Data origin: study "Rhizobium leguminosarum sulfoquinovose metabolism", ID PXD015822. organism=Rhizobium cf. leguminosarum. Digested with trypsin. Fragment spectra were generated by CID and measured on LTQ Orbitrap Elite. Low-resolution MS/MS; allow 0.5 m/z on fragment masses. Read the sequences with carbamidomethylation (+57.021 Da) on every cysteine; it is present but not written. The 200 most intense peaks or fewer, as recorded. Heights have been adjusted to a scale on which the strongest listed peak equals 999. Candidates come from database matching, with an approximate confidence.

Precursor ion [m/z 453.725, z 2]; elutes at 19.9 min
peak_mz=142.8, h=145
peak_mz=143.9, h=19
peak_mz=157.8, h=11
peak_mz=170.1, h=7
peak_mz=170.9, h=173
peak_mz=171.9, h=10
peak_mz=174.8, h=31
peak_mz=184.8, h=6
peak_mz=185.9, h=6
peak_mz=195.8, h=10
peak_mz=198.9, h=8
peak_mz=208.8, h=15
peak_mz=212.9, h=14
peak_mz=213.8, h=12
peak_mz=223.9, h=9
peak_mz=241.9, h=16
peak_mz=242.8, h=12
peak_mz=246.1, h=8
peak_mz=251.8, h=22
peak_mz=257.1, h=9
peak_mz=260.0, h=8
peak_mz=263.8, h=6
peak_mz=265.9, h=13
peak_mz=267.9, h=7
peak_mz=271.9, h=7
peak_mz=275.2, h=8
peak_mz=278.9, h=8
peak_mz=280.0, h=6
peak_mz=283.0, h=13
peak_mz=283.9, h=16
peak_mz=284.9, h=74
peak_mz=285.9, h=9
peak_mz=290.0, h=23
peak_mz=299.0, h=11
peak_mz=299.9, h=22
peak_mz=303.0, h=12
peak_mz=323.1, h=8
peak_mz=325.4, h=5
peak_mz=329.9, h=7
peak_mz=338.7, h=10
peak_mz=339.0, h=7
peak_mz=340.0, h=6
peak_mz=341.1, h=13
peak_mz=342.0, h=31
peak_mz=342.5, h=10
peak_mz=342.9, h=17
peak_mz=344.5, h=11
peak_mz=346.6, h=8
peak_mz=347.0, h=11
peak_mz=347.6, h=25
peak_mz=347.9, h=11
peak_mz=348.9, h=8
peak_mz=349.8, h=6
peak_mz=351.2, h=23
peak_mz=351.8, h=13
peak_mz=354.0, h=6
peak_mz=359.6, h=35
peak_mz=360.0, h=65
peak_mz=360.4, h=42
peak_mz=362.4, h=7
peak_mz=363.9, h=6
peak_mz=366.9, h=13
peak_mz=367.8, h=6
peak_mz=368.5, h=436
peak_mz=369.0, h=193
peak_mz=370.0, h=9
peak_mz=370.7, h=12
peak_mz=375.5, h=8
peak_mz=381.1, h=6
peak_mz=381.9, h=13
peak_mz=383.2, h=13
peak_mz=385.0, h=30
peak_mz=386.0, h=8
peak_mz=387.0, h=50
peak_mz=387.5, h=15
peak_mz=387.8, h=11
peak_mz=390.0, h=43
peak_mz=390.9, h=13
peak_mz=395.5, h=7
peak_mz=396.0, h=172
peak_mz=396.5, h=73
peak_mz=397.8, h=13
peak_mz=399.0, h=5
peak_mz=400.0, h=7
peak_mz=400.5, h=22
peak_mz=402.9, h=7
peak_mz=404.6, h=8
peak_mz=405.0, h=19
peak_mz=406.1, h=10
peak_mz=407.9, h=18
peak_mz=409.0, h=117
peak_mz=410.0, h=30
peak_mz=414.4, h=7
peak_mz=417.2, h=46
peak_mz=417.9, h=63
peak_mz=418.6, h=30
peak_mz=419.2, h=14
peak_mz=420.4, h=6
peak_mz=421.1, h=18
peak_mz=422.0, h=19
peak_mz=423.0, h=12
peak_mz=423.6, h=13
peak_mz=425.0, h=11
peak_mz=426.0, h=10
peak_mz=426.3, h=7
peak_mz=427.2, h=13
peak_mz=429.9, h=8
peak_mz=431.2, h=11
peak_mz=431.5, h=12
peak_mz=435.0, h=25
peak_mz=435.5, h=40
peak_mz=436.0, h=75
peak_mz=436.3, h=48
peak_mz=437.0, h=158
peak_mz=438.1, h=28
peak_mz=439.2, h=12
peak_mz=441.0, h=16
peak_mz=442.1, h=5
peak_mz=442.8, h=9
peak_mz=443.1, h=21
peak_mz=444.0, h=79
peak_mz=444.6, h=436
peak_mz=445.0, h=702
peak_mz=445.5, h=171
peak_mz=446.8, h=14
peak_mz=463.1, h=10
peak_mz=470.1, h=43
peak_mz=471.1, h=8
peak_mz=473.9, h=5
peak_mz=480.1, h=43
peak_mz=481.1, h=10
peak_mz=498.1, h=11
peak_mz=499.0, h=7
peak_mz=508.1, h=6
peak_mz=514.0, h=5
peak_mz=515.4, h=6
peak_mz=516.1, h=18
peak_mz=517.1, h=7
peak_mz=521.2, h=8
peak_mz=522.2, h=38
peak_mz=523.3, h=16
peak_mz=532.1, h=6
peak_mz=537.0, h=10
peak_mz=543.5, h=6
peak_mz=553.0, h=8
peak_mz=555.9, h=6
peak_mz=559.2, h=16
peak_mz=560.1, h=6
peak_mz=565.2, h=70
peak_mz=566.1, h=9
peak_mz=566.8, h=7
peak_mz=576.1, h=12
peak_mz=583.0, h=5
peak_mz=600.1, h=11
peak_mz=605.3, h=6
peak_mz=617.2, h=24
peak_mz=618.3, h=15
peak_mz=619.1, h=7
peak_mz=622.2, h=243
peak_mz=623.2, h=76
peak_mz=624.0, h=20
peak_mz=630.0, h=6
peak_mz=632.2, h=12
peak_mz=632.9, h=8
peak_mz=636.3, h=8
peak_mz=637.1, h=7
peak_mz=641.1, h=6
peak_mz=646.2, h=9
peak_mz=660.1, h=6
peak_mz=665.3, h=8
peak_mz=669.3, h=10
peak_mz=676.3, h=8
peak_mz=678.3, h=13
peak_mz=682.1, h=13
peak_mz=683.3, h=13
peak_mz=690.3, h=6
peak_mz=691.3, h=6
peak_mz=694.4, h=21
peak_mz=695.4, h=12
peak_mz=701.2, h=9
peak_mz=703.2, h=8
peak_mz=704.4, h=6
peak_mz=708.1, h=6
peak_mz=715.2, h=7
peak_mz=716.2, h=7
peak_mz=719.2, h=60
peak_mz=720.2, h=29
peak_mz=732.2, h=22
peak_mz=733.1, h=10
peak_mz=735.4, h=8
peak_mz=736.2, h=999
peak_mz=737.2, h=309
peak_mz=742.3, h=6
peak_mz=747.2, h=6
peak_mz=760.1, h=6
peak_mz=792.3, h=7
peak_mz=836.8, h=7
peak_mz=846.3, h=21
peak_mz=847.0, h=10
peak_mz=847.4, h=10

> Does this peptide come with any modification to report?
No, nothing to report.

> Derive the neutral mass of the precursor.
905.435 Da [(m/z − 1.00728) × 2].

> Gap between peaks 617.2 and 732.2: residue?
The two peaks differ by 115.0; this matches aspartate (D), residue mass 115.0.

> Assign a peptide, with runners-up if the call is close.
AVNGQFDR (99%)

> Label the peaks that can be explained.
736.2 (y6), 445.0 (p-H2O++), 368.5 (y6++), 737.2 (y6 13C), 622.2 (y5), 170.9 (b2), 437.0 (y3), 409.0 (y7-H2O++), 623.2 (y5 13C), 284.9 (b3), 565.2 (y4), 719.2 (y6-NH3), 470.1 (b5), 342.0 (b4), 720.2 (y6-NH3 13C), 438.1 (y3 13C), 617.2 (b6), 290.0 (y2), 732.2 (b7), 733.1 (b7 13C), 566.1 (y4 13C), 471.1 (b5 13C)